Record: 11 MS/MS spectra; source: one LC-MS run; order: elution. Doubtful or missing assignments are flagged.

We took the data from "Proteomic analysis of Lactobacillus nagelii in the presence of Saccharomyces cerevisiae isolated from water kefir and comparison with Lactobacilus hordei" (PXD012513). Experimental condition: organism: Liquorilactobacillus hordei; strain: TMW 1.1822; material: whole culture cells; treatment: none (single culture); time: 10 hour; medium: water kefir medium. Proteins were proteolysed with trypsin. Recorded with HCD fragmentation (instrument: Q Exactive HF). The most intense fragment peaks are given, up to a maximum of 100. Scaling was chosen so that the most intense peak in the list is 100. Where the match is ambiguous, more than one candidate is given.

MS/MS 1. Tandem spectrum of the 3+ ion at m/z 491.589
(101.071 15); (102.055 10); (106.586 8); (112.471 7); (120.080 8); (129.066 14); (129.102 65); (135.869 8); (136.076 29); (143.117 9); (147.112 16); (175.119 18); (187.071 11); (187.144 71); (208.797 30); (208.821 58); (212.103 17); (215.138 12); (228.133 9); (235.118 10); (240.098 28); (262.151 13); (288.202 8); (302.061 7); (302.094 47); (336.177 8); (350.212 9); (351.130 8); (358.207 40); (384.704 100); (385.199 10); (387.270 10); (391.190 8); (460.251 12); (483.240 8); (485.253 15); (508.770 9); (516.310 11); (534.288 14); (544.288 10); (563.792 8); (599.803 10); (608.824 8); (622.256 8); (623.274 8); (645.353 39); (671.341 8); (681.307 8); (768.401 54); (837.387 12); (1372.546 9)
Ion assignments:
* 175.119 = y1+ +R
* 288.202 = y2+ +I
* 387.270 = y3+ +V
* 516.310 = y4+ +E
* 645.353 = y5+ +E
* 508.770 = y8++ +NEK
* 544.288 = y9++ +A
* 599.803 = y10-NH3++
* 240.098 = b2-NH3+
* 101.071 = a1+
* 485.253 = precursor-H2O+++
* 102.055 = imm(E)
Peptide candidates:
1) QQQANEKEEVIR picked at isotope +1 (99%)

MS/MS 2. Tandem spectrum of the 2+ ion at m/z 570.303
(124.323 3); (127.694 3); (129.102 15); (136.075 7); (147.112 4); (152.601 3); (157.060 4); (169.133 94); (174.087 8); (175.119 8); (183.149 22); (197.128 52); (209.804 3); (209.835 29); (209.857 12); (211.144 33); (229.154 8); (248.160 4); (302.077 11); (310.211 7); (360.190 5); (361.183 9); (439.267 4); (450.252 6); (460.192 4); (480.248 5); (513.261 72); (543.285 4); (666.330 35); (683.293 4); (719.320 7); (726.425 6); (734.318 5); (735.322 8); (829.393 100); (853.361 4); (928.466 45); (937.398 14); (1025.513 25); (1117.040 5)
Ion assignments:
* 147.112 = y1+ +K
* 248.160 = y2+ +T
* 450.252 = y4+ +TT
* 666.330 = y6+ +SE
* 829.393 = y7+ +Y
* 928.466 = y8+ +V
* 1025.513 = y9+ +P
* 513.261 = y9++
* 211.144 = b2+ +IP
* 310.211 = b3+ +V
* 129.102 = y1-H2O+
* 183.149 = a2+
* 169.133 = int PV-CO
* 197.128 = int PV
* 360.190 = int PVY
* 136.075 = imm(Y)
Peptide candidates:
1) IPVYSETTTK picked at isotope +1 (99%)

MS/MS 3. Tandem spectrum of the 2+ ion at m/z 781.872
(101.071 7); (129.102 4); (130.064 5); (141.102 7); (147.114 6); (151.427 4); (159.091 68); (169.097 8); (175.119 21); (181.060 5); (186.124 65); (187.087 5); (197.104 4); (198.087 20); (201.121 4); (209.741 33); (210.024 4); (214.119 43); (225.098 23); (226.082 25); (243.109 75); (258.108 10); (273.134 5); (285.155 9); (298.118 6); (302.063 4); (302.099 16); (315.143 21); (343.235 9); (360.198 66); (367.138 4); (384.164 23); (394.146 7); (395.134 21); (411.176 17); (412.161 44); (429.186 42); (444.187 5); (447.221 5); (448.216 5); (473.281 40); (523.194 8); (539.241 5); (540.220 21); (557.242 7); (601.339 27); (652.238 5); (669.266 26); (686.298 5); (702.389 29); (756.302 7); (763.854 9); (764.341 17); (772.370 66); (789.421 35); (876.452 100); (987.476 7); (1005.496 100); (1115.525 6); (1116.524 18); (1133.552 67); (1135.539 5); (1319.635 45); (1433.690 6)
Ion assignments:
* 175.119 = y1+ +R
* 360.198 = y3+ +GQ
* 473.281 = y4+ +L
* 601.339 = y5+ +Q
* 702.389 = y6+ +T
* 789.421 = y7+ +S
* 876.452 = y8+ +S
* 1005.496 = y9+ +E
* 1133.552 = y10+ +Q
* 1319.635 = y11+ +W
* 1433.690 = y12+ +N
* 243.109 = b2+ +QN
* 429.186 = b3+ +W
* 557.242 = b4+ +Q
* 987.476 = y9-H2O+
* 1116.524 = y10-NH3+
* 225.098 = b2-H2O+
* 226.082 = b2-NH3+
* 411.176 = b3-H2O+
* 412.161 = b3-NH3+
* 539.241 = b4-H2O+
* 540.220 = b4-NH3+
* 669.266 = b5-NH3+
* 756.302 = b6-NH3+
* 101.071 = a1+
* 772.370 = precursor-H2O++
* 258.108 = int QE
* 315.143 = int WQ
* 444.187 = int WQE
* 159.091 = imm(W)
Peptide candidates:
1) QNWQESSTQLGQR picked at isotope +1 (99%)

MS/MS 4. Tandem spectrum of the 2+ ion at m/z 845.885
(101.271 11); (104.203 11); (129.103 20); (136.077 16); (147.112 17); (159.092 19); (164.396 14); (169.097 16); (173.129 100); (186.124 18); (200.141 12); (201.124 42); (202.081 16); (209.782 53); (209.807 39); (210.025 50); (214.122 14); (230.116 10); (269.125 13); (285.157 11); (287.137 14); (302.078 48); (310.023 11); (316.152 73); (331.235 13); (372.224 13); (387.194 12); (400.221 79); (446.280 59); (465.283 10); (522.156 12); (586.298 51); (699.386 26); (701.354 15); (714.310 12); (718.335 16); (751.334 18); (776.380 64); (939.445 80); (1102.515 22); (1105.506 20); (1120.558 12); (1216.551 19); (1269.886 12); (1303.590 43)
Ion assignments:
* 147.112 = y1+ +K
* 331.235 = y3+ +LA
* 776.380 = y7+
* 939.445 = y8+ +Y
* 1102.515 = y9+ +Y
* 1216.551 = y10+ +N
* 1303.590 = y11+ +S
* 201.124 = b2+ +SL
* 316.152 = b3+ +D
* 751.334 = b7+
* 129.103 = y1-H2O+
* 200.141 = y2-H2O+
* 173.129 = a2+
* 202.081 = int SN
* 136.077 = imm(Y)
Peptide candidates:
1) SLDASNYYSEDNLAK picked at isotope +1 (99%)

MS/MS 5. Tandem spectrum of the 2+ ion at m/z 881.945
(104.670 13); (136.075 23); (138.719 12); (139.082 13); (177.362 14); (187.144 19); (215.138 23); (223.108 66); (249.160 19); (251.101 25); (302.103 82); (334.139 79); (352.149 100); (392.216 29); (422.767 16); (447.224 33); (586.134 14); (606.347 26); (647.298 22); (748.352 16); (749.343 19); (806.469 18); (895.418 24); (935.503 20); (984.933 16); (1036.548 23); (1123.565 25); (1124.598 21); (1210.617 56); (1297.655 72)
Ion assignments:
* 392.216 = y4+
* 606.347 = y6+ +TL
* 806.469 = y8+ +TV
* 935.503 = y9+ +E
* 1036.548 = y10+ +T
* 1123.565 = y11+ +S
* 1210.617 = y12+ +S
* 1297.655 = y13+ +S
* 251.101 = b2+ +SY
* 352.149 = b3+ +T
* 334.139 = b3-H2O+
* 447.224 = b4-H2O+
* 223.108 = a2+
* 187.144 = int TL-CO
* 215.138 = int TL
* 136.075 = imm(Y)
Peptide candidates:
1) SYTLSSSTETVTLSGTK picked at isotope +1 (99%)

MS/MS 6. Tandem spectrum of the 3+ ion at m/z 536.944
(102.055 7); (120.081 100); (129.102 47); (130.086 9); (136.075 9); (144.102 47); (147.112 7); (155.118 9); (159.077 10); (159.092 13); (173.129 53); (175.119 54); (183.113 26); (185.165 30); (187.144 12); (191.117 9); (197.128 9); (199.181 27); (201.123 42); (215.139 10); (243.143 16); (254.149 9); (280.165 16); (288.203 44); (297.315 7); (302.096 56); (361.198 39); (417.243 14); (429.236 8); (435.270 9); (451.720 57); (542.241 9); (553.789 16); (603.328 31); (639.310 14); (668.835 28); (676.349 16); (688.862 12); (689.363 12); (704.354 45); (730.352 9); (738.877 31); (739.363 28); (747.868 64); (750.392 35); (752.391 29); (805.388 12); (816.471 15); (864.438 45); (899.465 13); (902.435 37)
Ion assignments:
* 175.119 = y1+ +R
* 288.203 = y2+ +L
* 417.243 = y3+ +E
* 603.328 = y4+ +W
* 750.392 = y5+ +F
* 864.438 = y6+ +N
* 553.789 = y8++ +NK
* 668.835 = y10++ +TE
* 704.354 = y11++ +A
* 747.868 = y12++ +S
* 201.123 = b2+ +LS
* 739.363 = y12-NH3++
* 183.113 = b2-H2O+
* 254.149 = b3-H2O+
* 173.129 = a2+
* 159.077 = int SA
* 243.143 = int NK
* 102.055 = imm(E)
* 120.081 = imm(F)
* 159.092 = imm(W)
Peptide candidates:
1) LSATENKNFWELR picked at isotope +1 (99%)

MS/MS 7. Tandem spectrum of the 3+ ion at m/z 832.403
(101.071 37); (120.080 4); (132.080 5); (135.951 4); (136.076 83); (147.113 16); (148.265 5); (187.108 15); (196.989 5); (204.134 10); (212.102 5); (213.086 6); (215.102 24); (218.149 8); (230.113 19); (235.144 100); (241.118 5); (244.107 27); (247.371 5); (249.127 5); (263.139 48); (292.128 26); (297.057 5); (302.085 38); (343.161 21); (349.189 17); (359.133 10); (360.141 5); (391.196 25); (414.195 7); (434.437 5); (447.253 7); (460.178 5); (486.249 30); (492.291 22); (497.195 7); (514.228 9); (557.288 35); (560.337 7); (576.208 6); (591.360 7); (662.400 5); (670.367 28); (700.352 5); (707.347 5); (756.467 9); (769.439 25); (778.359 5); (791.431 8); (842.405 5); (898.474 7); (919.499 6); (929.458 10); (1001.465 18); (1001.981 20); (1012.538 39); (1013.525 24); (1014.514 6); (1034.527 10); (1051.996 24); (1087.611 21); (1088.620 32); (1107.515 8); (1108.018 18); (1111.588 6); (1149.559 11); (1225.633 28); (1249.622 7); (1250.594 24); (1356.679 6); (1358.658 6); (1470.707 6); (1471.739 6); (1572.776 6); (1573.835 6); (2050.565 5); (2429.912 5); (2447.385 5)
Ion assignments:
* 147.113 = y1+ +K
* 218.149 = y2+ +A
* 349.189 = y3+ +M
* 486.249 = y4+ +H
* 557.288 = y5+ +A
* 670.367 = y6+ +I
* 769.439 = y7+ +V
* 898.474 = y8+ +E
* 1012.538 = y9+ +N
* 1111.588 = y10+ +V
* 1225.633 = y11+ +N
* 1356.679 = y12+ +M
* 1470.707 = y13+ +N
* 929.458 = y17++
* 1001.465 = y19++ +GS
* 1051.996 = y20++ +T
* 263.139 = b2+ +VY
* 391.196 = b3+ +Q
* 1107.515 = y21-NH3++
* 235.144 = a2+
* 212.102 = int QT-H2O
* 230.113 = int QT
* 292.128 = int YQ
* 343.161 = int VNE
* 101.071 = imm(Q)
* 136.076 = imm(Y)
* 1108.018 = y21-NH3++ isotope
Peptide candidates:
1) VYQTGSGTQTNMNVNEVIAHMAK picked at isotope +2 (99%)

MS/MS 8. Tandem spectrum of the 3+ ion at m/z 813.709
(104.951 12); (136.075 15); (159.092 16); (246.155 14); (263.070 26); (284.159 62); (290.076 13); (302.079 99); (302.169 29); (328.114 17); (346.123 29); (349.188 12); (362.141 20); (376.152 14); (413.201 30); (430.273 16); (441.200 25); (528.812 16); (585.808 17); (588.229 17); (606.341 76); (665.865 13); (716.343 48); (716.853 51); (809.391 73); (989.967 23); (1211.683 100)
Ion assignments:
* 246.155 = y2+ +AR
* 430.273 = y4+ +LA
* 716.343 = y14++
* 809.391 = y15++ +W
* 989.967 = y18++ +M[+15.9949]DV
* 346.123 = b3+ +ETD
* 328.114 = b3-H2O+
* 441.200 = b4-H2O+
* 588.229 = b5-H2O+
* 376.152 = int DIM[+15.9949]
* 159.092 = imm(W)
Peptide candidates:
1) ETDIM[+15.9949]DVWFDSGSSHQGVLAAR picked at isotope +2 (90%)

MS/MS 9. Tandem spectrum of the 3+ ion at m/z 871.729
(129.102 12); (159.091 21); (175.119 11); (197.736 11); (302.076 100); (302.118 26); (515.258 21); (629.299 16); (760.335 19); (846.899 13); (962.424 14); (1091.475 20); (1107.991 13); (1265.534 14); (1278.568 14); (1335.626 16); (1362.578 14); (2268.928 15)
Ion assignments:
* 175.119 = y1+ +R
* 515.258 = y4+ +PEN
* 629.299 = y5+ +N
* 760.335 = y6+ +M
* 962.424 = y8+ +TT
* 1091.475 = y9+ +E
* 1335.626 = b12+
* 159.091 = imm(W)
Peptide candidates:
1) YKGLGEMDAEQLWETTMNPENR picked at isotope +1 (90%)

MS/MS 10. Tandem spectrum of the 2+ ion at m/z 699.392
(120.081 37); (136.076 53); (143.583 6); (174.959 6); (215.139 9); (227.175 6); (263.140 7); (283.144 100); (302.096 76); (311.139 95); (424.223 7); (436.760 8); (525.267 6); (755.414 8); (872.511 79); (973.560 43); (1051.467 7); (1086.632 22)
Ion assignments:
* 872.511 = y8+
* 436.760 = y8++
* 973.560 = y9+ +T
* 1086.632 = y10+ +I
* 311.139 = b2+ +YF
* 424.223 = b3+ +I
* 525.267 = b4+ +T
* 283.144 = a2+
* 215.139 = int IT
* 227.175 = int LL
* 120.081 = imm(F)
* 136.076 = imm(Y)
Peptide candidates:
1) YFITPIDSSLLK picked at isotope +1 (75%)

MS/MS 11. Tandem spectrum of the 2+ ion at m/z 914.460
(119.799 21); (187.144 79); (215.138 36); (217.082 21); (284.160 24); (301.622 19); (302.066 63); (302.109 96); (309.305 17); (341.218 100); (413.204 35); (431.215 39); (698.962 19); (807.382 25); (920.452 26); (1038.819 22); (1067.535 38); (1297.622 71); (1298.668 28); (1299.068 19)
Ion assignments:
* 341.218 = y3+ +PPK
* 807.382 = y7+
* 1067.535 = y9+ +FI
* 1297.622 = y11+ +TE
* 215.138 = b2+ +TL
* 431.215 = b4+ +SE
* 284.160 = b3-H2O+
* 413.204 = b4-H2O+
* 187.144 = a2+
* 217.082 = int SE
Peptide candidates:
1) TLSEVTEFIDTYSPPK picked at isotope +1 (90%)